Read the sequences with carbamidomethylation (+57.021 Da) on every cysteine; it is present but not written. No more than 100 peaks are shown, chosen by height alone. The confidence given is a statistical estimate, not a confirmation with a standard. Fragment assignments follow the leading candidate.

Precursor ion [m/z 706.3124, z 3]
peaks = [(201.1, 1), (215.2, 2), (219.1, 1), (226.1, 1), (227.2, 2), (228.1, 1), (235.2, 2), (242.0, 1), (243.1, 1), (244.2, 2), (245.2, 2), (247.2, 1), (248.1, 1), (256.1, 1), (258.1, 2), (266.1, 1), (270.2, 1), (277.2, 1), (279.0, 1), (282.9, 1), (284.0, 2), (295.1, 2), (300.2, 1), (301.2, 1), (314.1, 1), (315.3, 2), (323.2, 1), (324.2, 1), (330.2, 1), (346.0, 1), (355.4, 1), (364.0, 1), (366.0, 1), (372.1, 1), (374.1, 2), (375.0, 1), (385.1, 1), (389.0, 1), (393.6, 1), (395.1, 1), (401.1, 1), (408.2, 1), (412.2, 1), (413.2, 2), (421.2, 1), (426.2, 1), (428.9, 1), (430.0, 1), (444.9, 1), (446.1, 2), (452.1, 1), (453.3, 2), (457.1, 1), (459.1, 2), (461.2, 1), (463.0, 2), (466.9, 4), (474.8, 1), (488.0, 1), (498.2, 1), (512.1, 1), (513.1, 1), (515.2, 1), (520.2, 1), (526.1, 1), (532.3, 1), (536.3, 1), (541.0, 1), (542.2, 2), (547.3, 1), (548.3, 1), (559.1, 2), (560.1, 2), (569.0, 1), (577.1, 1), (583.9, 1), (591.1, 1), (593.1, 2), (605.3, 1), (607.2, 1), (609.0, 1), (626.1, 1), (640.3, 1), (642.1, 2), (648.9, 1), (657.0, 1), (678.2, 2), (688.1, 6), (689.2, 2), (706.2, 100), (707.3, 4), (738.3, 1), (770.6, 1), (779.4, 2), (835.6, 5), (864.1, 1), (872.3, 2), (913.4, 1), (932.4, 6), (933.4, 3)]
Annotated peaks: 421.2 y3 +FVR, 536.3 y4 +D, 738.3 y6 +SD, 835.6 y7 +P, 932.4 y8 +P, 466.9 y8^2, 657.0 y11^2 +DHQ, 779.4 y13^2 +NM, 872.3 y14^2 +W, 374.1 b3 +[Gln->pyro-Glu]-QYV, 560.1 b4 +W, 642.1 b10^2, 542.2 b4-H2O, 933.4 y8 13C
First choice: [Gln->pyro-Glu]-QYVWNMDHQPPSDDFVR (0.90)
Mods: cyclisation to pyroglutamate on the N-terminus
Chemical formula: C95H129N25O29S
Calculated mass: 2115.9109 Da
Precursor error: +2.1 ppm
Share of listed intensity explained: 14%
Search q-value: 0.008
Taxon: Bacillus subtilis

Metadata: The sample derives from Bacillus subtilis subsp. subtilis NCIB 3610 = ATCC 6051 = DSM 10. The sample: strain: NCIB 3610; material: pellicle biofilm cells; time: 32 h. Digestion of the proteins employed trypsin. Precursor fragmentation: HCD. MS2 resolution: low (0.5 m/z tolerance).